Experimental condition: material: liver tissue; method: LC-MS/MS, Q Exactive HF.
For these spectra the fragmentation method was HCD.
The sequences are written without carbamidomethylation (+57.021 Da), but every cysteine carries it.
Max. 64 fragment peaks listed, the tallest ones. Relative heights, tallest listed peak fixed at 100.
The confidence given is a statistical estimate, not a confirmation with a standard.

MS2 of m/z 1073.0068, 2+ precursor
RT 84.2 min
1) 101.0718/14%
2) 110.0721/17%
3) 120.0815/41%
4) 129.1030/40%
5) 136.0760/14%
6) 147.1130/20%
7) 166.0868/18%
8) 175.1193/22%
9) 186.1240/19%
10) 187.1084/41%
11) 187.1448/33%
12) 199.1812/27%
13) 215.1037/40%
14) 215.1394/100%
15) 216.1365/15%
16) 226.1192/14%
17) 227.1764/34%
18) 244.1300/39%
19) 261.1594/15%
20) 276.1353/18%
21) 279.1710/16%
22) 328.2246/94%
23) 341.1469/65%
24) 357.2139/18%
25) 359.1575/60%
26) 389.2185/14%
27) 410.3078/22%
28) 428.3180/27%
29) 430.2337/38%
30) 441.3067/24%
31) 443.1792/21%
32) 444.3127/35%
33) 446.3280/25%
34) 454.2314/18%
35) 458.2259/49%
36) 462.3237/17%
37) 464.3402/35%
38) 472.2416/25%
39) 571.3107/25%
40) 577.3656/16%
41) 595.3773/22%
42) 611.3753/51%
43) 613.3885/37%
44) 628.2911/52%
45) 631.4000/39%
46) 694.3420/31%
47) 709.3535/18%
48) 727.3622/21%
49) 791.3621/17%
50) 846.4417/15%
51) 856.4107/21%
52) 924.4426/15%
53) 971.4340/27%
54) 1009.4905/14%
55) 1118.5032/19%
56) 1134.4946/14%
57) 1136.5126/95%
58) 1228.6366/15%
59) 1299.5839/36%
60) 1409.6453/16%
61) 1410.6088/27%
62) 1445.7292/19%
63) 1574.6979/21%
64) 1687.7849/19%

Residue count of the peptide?
It has 19 residues.

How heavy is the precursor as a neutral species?
Taking the proton mass 1.00728 off the m/z and then multiplying by 2 gives 2143.999 Da.

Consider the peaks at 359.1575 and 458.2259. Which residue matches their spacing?
The gap is 99.0684, which matches valine (V), residue mass 99.0684.

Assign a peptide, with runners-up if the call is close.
{"DVSGVLFQYPDTEGKVEDF": 0.99}

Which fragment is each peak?
101.07	imm(Q)
120.08	imm(F)
136.08	imm(Y)
166.09	y1
187.11	a2
215.10	b2
226.12	VSG-H2O internal
244.13	VSG internal
341.15	b4-H2O
357.21	KVE internal
359.16	b4
389.22	LFQ internal
430.23	a5
443.18	PDTE internal
458.23	b5
472.24	KVED internal
571.31	b6
628.29	PDTEGK internal
694.34	y6
846.44	b8
924.44	y8
1009.49	b9
1118.50	y10-H2O
1136.51	y10
1299.58	y11
1410.61	y12-NH3
1574.70	y13
1687.78	y14